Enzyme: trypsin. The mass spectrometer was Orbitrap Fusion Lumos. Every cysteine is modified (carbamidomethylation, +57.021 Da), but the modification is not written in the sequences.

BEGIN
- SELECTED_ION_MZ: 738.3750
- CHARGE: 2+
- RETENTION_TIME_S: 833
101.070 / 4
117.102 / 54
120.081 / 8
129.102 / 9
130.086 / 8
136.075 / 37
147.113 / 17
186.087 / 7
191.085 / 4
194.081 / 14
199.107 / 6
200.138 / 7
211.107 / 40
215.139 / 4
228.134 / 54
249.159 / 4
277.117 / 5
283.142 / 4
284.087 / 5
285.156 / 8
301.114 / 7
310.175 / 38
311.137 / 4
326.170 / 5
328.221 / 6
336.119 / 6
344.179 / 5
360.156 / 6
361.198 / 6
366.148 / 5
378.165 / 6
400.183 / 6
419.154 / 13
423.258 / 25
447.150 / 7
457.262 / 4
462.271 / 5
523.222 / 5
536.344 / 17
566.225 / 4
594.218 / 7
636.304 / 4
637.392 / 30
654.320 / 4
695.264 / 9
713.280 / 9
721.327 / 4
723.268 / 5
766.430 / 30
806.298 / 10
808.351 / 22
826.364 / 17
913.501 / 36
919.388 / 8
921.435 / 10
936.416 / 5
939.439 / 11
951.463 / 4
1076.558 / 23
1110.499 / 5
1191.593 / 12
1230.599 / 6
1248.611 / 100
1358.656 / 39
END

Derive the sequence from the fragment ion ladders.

The precursor at m/z 738.3750 with charge 2+ has a neutral mass of 1474.735 Da.

The y-ion series, read from the C-terminus, with a start of 19.018 (water plus a proton):
y1 147.113: +128.095 = K
y2 310.175: +163.062 = Y
y3 423.258: +113.083 = L/I
y4 536.344: +113.086 = L/I
y5 637.392: +101.048 = T
y6 766.430: +129.038 = E
y7 913.501: +147.071 = F
y8 1076.558: +163.057 = Y
y9 1191.593: +115.035 = D
y10 1248.611: +57.018 = G
The last y ion falls 227.13 short of MH+, which corresponds to maybe A + R, or L/I + N, or Q + V; order not shown

b-ion series, N-terminus onward, starting at 1.007 (a proton):
b2 228.134: +227.127 = maybe A + R, or L/I + N, or Q + V; order not shown
b3 285.156: +57.022 = G
b4 400.183: +115.027 = D

Putting the steps together: {227.127}GDYFETLLYK. This is not a full sequence. I and L are not distinguished.

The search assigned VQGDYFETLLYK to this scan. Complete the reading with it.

Gap 227.127 -> VQ (227.127)
Calculated mass 1474.734 Da; observed 1474.735 Da.

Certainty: very high
Ions assigned: 101.070: Q immonium, 120.081: F immonium, 129.102: y1-H2O, 130.086: y1-NH3, 136.075: Y immonium, 147.113: y1, 186.087: internal QG, 200.138: a2, 211.107: b2-NH3, 215.139: internal TL, 228.134: b2, 277.117: internal FE, 283.142: internal YF-CO, 285.156: b3, 301.114: internal QGD, 310.175: y2, 311.137: internal YF, 326.170: internal ETL-H2O, 328.221: internal TLL, 336.119: internal GDY, 344.179: internal ETL, 360.156: internal FET-H2O, 378.165: internal FET, 400.183: b4, 423.258: y3, 457.262: internal ETLL, 536.344: y4, 637.392: y5, 766.430: y6, 913.501: y7, 1076.558: y8, 1191.593: y9, 1230.599: y10-H2O, 1248.611: y10, 1358.656: y11-H2O